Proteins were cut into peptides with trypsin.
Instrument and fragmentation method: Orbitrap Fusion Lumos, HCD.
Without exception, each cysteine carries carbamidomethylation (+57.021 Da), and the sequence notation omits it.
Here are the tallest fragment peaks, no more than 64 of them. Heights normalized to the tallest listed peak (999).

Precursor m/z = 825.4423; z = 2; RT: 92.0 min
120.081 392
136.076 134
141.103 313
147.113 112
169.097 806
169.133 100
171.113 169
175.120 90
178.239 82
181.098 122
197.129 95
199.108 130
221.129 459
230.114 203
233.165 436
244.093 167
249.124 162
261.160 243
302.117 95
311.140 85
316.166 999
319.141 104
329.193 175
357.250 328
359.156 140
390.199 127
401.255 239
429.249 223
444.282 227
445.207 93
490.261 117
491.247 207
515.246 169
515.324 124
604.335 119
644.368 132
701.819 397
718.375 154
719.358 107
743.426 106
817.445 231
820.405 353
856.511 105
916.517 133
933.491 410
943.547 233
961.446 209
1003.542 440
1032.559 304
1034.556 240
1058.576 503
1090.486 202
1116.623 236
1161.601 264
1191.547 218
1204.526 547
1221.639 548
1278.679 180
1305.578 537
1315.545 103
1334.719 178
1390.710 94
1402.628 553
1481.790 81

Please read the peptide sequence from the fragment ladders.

Taking the precursor at m/z 825.4423 with its charge of 2+, we get a neutral mass of 1648.870 Da.

y ladder as read from the C-terminus, with water plus a proton (19.018) as the base:
y1 147.113: +128.095 = K
y3 357.250: +210.137 = a gap consistent with L/I + P
y4 444.282: +87.032 = S
y5 515.324: +71.042 = A
y6 644.368: +129.044 = E
y7 743.426: +99.058 = V
y8 856.511: +113.085 = L/I
y9 943.547: +87.036 = S
y10 1058.576: +115.029 = D
y11 1221.639: +163.063 = Y
y12 1334.719: +113.080 = L/I
y13 1481.790: +147.071 = F
Intact peptide (MH+) less the final y ion: 168.09 = a gap consistent with A + P

b series, N-terminal end first, starting from the mass of a proton (1.007):
b2 169.097: +168.090 = a gap consistent with A + P
b3 316.166: +147.069 = F
b4 429.249: +113.083 = L/I

So far the sequence reads [168.090 Da]FLYDSLVEAS[210.137 Da]K, with masses in place of the unread parts. I and L are not distinguished.

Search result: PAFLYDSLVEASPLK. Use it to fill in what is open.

Gap 168.090 -> PA (168.090)
Gap 210.137 -> PL (210.137)
The whole peptide comes to 1648.871 Da, against 1648.870 measured.

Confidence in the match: confident
Fragment ions:
316.166,b3
169.097,b2
1221.639,y11
1058.576,y10
120.081,immonium F
357.250,y3
141.103,a2
401.255,a4
943.547,y9
444.282,y4
429.249,b4
1334.719,y12
136.076,immonium Y
644.368,y6
515.324,y5
147.113,y1
743.426,y7
856.511,y8
1481.790,y13